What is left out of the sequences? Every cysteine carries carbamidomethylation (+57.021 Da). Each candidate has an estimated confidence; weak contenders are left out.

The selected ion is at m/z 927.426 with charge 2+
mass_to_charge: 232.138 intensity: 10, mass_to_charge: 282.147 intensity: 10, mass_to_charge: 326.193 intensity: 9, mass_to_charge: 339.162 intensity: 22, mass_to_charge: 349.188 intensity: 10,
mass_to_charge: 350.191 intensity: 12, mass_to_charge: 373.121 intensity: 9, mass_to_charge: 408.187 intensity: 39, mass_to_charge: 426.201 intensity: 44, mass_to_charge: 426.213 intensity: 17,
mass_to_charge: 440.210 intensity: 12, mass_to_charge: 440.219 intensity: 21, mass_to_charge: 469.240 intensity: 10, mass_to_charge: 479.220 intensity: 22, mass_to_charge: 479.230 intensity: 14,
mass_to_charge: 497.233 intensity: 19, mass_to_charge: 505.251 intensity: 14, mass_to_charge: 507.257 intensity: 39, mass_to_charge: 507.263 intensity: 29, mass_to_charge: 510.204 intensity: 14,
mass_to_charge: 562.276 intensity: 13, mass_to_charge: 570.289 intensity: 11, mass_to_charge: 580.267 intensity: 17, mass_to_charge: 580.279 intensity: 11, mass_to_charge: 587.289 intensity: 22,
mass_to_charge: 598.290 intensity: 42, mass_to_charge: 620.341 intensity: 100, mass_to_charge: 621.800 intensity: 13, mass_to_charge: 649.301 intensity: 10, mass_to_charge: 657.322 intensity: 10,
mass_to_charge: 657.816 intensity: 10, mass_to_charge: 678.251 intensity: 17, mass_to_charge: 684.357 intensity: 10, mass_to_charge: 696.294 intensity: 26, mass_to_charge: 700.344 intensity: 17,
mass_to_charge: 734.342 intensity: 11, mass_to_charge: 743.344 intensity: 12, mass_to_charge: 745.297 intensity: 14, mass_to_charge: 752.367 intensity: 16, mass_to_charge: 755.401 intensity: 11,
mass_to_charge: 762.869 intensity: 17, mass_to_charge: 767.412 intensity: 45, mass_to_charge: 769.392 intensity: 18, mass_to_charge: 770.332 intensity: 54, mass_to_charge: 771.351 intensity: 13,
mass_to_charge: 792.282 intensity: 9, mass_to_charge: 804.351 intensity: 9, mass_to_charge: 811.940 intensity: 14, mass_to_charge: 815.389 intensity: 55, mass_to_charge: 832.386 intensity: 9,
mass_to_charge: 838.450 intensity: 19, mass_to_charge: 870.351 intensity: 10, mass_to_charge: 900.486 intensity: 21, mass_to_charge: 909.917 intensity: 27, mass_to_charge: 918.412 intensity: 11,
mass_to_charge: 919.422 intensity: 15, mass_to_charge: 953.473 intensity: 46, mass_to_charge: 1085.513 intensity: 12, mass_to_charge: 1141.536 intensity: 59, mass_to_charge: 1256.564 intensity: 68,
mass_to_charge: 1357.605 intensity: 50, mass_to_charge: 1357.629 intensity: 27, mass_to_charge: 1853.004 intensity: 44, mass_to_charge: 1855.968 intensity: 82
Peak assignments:
ion	m/z
b3	282.15
b4	339.16
y3	349.19
b5-18	408.19
b5	426.20
a6	469.24
b6-18	479.22
b6	497.23
y5	507.26
y11-18(2+)	562.28
a7	570.29
b7-18	580.27
b7	598.29
y6	620.34
b8-17	696.29
y7	767.41
b9	770.33
y8	838.45
precursor-18(2+)	918.41
y9	953.47
y11	1141.54
y12	1256.56
y13	1357.61
Top candidate: [-17.0265]-QIGGSATDGMDAFLGTMAK
Conf.: 0.99
Mods: cyclisation to pyroglutamate on the N-terminus
Calculated mass: 1852.8335 Da
Explained intensity: 52%
Bond coverage: 13 of 18
Precursor neutral mass: 1852.837 Da

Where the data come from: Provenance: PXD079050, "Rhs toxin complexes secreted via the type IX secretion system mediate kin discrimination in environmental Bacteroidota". The sample was obtained from Chryseobacterium nematophagum. Sample conditions: material: culture supernatant (secreted proteins); genotype: wild type; time: overnight culture; extract: TCA precipitation. Proteolysis: trypsin. Acquired on timsTOF HT.